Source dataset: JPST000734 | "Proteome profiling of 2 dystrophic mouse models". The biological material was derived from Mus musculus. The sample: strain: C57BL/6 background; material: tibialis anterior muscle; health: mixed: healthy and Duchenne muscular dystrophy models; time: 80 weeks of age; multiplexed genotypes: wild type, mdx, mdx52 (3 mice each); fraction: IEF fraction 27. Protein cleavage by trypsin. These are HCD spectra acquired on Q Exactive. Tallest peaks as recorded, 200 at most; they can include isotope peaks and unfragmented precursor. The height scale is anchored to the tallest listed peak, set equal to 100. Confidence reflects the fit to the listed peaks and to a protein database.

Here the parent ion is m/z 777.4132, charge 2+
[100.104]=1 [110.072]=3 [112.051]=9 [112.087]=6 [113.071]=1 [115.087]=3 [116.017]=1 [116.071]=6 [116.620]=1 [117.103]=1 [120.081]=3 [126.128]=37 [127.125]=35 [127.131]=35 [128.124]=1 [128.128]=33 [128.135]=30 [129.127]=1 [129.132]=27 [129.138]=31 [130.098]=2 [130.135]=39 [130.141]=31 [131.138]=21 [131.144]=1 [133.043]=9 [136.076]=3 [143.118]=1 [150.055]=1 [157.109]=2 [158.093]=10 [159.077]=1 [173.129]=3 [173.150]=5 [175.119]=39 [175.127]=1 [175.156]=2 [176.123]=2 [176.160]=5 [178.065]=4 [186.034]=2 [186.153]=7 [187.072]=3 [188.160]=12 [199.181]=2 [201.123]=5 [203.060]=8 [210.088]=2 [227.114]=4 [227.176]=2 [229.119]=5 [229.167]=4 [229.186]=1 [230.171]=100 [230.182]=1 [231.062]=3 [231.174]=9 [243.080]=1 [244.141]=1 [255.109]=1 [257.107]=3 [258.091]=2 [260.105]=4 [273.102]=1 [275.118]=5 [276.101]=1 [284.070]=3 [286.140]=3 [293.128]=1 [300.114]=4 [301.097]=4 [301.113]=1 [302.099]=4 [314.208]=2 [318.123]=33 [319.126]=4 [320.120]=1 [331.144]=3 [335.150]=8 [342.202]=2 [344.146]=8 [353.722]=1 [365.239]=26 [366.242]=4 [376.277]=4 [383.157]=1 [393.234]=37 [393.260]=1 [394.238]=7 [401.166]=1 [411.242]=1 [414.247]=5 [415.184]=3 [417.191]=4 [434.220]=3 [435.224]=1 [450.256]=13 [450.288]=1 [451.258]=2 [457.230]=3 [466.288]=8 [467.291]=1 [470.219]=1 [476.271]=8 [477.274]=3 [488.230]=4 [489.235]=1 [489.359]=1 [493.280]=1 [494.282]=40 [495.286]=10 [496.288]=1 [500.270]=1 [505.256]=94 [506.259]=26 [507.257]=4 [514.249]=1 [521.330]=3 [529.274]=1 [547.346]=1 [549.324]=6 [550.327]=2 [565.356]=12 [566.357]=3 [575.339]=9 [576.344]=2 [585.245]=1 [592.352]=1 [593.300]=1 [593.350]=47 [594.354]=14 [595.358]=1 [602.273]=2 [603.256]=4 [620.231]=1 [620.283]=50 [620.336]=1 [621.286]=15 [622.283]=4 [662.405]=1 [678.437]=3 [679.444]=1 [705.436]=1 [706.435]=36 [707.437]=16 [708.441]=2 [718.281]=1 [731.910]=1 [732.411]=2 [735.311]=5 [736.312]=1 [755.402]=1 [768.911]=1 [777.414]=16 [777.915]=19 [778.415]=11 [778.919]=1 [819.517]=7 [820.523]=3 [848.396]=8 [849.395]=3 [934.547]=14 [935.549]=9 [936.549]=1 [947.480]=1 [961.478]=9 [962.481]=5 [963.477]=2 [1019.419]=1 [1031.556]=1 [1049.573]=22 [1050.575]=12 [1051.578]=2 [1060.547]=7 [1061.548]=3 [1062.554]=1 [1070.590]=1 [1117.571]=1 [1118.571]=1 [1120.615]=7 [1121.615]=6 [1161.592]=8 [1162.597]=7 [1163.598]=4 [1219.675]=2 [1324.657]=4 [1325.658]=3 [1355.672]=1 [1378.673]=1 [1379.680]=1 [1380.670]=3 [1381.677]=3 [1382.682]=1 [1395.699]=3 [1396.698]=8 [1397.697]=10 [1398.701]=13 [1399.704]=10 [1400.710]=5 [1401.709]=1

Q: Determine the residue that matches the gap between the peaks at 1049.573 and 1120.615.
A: That is a gap of 71.042, so it matches alanine (A) (residue mass 71.037).

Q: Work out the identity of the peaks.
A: 175.119: y1, 335.150: y2, 434.220: y3, 505.256: y4, 620.283: y5, 735.311: y6, 848.396: y7, 961.478: y8, 1060.547: y9, 1161.592: y10, 393.234: b1, 494.282: b2, 593.350: b3, 706.435: b4, 819.517: b5, 934.547: b6, 1049.573: b7, 1120.615: b8, 1219.675: b9, 157.109: y1-H2O, 158.093: y1-NH3, 318.123: y2-NH3, 417.191: y3-NH3, 488.230: y4-NH3, 603.256: y5-NH3, 718.281: y6-NH3, 476.271: b2-H2O, 575.339: b3-H2O, 1031.556: b7-H2O, 365.239: a1, 466.288: a2, 565.356: a3, 678.437: a4, 777.414: parent^2, 159.077: int N[Deamidated]A-CO, 173.129: int TV-CO, 187.072: int N[Deamidated]A, 199.181: int IL-CO, 201.123: int TV, 227.176: int IL, 229.119: int LD, 231.062: int DN[Deamidated], 260.105: int VC[Carbamidomethyl], 286.140: int N[Deamidated]AV, 302.099: int DN[Deamidated]A, 314.208: int TVI, 331.144: int AVC[Carbamidomethyl], 342.202: int ILD, 344.146: int LDN[Deamidated], 401.166: int DN[Deamidated]AV, 415.184: int LDN[Deamidated]A, 457.230: int ILDN[Deamidated], 112.087: imm R-NH3, 133.043: imm C(cam), 136.076: imm Y, 230.171: whole tag, 126.128: tag reporter, 127.125: tag reporter, 127.131: tag reporter, 128.124: tag reporter, 128.128: tag reporter, 128.135: tag reporter, 129.127: tag reporter, 129.132: tag reporter, 129.138: tag reporter, 130.135: tag reporter, 130.141: tag reporter, 131.138: tag reporter, 131.144: tag reporter, 176.123: y1+i, 231.174: whole tag+i, 319.126: y2-NH3+i, 366.242: a1+i, 394.238: b1+i, 435.224: y3+i, 467.291: a2+i, 477.274: b2-H2O+i, 489.235: y4-NH3+i, 495.286: b2+i, 496.288: b2+2i, 506.259: y4+i, 507.257: y4+2i, 566.357: a3+i, 576.344: b3-H2O+i, 594.354: b3+i, 595.358: b3+2i, 621.286: y5+i, 679.444: a4+i, 707.437: b4+i, 708.441: b4+2i, 736.312: y6+i, 777.915: parent^2+i, 778.415: parent^2+2i, 778.919: parent^2+3i, 820.523: b5+i, 849.395: y7+i, 935.549: b6+i, 936.549: b6+2i, 962.481: y8+i, 963.477: y8+2i, 1050.575: b7+i, 1051.578: b7+2i, 1061.548: y9+i, 1062.554: y9+2i, 1121.615: b8+i, 1162.597: y10+i, 1163.598: y10+2i

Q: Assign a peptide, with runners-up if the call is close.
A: [TMT6plex]-YTVILDN[Deamidated]AVC[Carbamidomethyl]R
Probability correct: 99%